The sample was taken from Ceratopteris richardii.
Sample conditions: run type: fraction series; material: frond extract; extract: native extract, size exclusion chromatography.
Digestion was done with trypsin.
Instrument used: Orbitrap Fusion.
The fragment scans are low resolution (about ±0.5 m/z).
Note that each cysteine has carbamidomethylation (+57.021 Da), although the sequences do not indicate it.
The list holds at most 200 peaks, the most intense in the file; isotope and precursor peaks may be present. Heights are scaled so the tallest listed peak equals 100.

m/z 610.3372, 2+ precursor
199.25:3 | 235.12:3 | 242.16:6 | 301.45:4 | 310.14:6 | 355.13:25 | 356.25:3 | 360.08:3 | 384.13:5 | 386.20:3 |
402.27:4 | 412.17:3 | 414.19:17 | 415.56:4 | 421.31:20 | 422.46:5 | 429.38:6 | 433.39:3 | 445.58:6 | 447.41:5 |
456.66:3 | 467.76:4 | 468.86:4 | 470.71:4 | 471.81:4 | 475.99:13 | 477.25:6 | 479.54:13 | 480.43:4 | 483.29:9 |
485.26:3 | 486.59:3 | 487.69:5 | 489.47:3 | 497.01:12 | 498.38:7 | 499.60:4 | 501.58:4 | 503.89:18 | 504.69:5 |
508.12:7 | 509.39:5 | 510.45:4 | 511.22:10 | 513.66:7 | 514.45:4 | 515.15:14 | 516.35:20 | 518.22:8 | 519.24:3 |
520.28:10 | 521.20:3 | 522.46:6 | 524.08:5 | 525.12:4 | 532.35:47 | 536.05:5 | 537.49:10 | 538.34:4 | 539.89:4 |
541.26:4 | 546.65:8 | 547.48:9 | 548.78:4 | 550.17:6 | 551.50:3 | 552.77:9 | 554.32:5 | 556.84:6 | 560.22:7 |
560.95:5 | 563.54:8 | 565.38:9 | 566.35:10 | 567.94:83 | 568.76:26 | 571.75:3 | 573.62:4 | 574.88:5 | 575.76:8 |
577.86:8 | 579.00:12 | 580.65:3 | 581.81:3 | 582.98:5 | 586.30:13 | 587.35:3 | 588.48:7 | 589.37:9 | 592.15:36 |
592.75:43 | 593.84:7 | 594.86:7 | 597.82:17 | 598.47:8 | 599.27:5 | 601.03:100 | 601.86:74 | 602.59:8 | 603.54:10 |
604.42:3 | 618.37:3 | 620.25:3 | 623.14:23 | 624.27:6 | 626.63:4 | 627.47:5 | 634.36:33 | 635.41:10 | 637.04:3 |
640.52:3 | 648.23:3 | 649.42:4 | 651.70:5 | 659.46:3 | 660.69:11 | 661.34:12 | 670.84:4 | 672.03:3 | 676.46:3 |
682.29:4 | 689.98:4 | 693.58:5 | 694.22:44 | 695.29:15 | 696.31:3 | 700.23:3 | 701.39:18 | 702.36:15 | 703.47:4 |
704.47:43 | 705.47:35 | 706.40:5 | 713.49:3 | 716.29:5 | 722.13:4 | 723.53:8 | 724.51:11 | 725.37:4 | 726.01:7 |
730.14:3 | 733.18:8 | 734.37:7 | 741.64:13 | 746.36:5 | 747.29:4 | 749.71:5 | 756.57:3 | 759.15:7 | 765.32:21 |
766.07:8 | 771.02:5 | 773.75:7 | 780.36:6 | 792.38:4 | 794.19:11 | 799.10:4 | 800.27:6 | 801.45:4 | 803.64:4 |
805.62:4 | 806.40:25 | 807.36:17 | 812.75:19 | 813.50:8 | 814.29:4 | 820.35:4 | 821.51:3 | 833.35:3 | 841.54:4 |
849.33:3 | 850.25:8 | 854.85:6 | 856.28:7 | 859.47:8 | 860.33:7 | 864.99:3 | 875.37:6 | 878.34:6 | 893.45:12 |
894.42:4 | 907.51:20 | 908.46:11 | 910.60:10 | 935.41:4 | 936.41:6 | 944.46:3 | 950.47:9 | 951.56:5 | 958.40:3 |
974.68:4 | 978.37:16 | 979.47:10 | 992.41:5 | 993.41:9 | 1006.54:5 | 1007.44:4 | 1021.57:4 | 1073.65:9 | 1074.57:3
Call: GAIATTANPLYK
Probability: 99%
Molecular formula: C55H90N14O17 | Mass error: -0.8 ppm | Matched intensity: 18% | Measured neutral mass: 1218.660 Da | Stretches of unproven order: G1-I3, T6-A7, P9-L10, Y11-K12
Fragment assignments: 601.03 -> parent-H2O++, 634.36 -> y5+, 806.40 -> y7+, 907.51 -> y8+, 414.19 -> b5+, 978.37 -> y9+, 586.30 -> b7+, 893.45 -> b10-NH3+, 908.46 -> y8+ M+1, 520.28 -> y4+, 910.60 -> b10+, 635.41 -> y5+ M+1, 979.47 -> y9+ M+1, 1073.65 -> b11+ or y10-H2O+, 242.16 -> b3+, 780.36 -> b9-NH3+, 310.14 -> y2+, 682.29 -> b8-H2O+, 894.42 -> b10-NH3+ M+1, 386.20 -> a5+, 587.35 -> b7+ M+1, 521.20 -> y4+ M+1